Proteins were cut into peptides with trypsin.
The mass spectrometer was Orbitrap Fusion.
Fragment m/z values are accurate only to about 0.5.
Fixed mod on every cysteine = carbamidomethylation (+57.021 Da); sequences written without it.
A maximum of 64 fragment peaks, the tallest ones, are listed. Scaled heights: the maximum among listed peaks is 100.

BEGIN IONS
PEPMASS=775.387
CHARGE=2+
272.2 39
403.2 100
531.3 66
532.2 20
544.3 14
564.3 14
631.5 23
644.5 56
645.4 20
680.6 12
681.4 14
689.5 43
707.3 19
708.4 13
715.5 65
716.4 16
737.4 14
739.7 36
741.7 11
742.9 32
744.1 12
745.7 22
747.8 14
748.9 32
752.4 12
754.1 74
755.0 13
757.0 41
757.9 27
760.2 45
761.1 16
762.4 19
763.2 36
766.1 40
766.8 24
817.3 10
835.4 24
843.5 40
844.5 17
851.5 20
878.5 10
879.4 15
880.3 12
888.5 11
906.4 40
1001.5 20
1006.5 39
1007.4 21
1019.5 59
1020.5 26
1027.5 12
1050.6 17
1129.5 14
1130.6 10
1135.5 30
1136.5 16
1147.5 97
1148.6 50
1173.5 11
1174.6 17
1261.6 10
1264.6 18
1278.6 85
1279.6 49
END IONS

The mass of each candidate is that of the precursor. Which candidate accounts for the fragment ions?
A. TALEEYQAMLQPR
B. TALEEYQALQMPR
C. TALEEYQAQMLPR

B = TALEEYQALQMPR. b and y ion matches: 13 for A, 17 for B and 13 for C.

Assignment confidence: confident
Ion assignments: [(272.2, "y(2)"), (403.2, "y(3)"), (531.3, "y(4)"), (532.2, "y(4) M+1"), (544.3, "b(5)"), (644.5, "y(5)"), (645.4, "y(5) M+1"), (689.5, "y(11)^2"), (707.3, "b(6)"), (715.5, "y(6)"), (716.4, "y(6) M+1"), (766.1, "p-H2O^2"), (817.3, "b(7)-H2O"), (835.4, "b(7)"), (843.5, "y(7)"), (844.5, "y(7) M+1"), (888.5, "b(8)-H2O"), (906.4, "b(8)"), (1001.5, "b(9)-H2O"), (1006.5, "y(8)"), (1007.4, "y(8) M+1"), (1019.5, "b(9)"), (1020.5, "b(9) M+1"), (1129.5, "b(10)-H2O"), (1130.6, "b(10)-H2O M+1"), (1135.5, "y(9)"), (1136.5, "y(9) M+1"), (1147.5, "b(10)"), (1148.6, "b(10) M+1"), (1261.6, "b(11)-NH3"), (1264.6, "y(10)"), (1278.6, "b(11)"), (1279.6, "b(11) M+1")]